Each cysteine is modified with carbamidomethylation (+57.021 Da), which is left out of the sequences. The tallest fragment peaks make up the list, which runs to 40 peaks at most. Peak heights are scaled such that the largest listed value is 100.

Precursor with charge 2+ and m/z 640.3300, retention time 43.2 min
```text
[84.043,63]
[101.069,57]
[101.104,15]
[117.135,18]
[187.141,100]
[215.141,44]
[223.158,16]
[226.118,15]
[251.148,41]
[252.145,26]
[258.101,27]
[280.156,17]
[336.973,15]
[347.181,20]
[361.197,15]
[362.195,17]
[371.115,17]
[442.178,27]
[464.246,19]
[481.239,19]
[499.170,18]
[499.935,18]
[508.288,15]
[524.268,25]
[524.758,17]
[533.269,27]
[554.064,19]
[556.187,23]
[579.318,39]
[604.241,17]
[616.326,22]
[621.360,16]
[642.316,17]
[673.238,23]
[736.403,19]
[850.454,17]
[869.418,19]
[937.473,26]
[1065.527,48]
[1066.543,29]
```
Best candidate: TLQSDGVAGLYR - 90%
Monoisotopic mass: 1278.6568 Da | Mass error: -8.9 ppm | Intensity explained: 34% | Backbone bonds with an ion: 5 of 11 | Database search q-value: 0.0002 | From protein: ADP/ATP translocase (L484_015275, W9RQZ1) | Residues: 246-257 | Observed mass: 1278.645 Da | Stretches of unproven order: T1-L2, D5-V7, G9-R12
Marked peaks:
187.14: a2
1065.53: y10
215.14: b2
579.32: y5
533.27: y10(2+)
937.47: y9
524.27: y10-H2O(2+)
850.45: y8
524.76: y10-NH3(2+)
508.29: y4

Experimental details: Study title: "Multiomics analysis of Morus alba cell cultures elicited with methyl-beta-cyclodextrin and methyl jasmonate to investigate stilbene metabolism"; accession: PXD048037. The sample was prepared from Morus alba. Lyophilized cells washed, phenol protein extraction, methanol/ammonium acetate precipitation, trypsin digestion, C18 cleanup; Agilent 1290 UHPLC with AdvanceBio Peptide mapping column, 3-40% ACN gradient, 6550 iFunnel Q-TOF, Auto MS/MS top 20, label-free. Experimental condition: material: suspension culture cells; extract: total protein, phenol extraction, tryptic digest; time: 72 h. Proteins were cut into peptides with trypsin. The measurements used 6550 iFunnel Q-TOF LC/MS as the mass spectrometer and CID for fragmentation.